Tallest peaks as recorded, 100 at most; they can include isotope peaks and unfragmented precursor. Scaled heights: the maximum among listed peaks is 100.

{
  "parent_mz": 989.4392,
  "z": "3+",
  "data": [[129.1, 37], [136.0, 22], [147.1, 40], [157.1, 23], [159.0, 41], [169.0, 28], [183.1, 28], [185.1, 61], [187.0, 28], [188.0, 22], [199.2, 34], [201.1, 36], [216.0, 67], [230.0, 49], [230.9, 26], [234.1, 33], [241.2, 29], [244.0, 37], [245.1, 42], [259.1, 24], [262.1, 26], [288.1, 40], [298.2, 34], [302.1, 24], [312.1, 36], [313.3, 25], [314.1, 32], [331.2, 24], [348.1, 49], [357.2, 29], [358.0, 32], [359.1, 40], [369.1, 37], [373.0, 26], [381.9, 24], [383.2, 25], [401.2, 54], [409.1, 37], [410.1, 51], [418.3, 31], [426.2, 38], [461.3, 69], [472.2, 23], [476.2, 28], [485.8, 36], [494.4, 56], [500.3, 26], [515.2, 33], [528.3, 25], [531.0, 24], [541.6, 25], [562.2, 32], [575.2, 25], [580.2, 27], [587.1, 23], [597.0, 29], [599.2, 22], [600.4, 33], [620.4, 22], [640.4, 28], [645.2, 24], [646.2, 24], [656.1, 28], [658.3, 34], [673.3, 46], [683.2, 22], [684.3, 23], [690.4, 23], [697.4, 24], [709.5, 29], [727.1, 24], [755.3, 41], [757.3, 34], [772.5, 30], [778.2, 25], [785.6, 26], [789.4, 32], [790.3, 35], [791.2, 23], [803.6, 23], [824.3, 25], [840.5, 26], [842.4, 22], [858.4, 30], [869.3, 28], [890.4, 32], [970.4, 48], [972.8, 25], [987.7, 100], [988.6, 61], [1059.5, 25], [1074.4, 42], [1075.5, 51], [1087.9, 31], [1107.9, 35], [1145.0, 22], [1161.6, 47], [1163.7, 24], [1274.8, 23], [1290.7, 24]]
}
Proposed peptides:
- NTSDAWDIGDDEEEDLSSPSLQTLNSK, probability 0.99
Modifications: none | Chemical formula: C122H188N32O54 | Monoisotopic mass: 2965.2949 Da | Precursor error: +0.3 ppm | Intensity explained: 21% | Bonds covered: 14 of 26 | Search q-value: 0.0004 | From protein: TBC domain-containing protein (Tbc1d22b, A6JJV3) | Order not shown by the fragments: N1-T2, S3-D7, I8-D10, D11-E12, D15-L16, S18-P19, S20-L21
What each peak is:
129.1: y_1-H2O
147.1: y_1
159.0: immonium W
216.0: b_2
234.1: y_2
348.1: y_3
461.3: y_4
562.2: y_5
690.4: y_6
789.4: b_14++
790.3: b_7
791.2: b_7 13C
824.3: y_15++
890.4: y_8
1074.4: y_10
1075.5: b_10
1161.6: y_11

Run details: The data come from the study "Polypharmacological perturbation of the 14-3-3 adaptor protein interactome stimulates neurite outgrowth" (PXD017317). Species sampled: Rattus norvegicus. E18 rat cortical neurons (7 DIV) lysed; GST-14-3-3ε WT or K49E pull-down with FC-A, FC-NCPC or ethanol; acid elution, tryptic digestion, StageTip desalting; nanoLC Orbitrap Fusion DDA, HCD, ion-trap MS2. Sample details: material: cortical neuron lysate; time: 7 days in vitro; extract: GST-14-3-3 epsilon pull-down. Digestion: trypsin. Data were collected on Orbitrap Fusion. Low-resolution MS/MS; allow 0.5 m/z on fragment masses.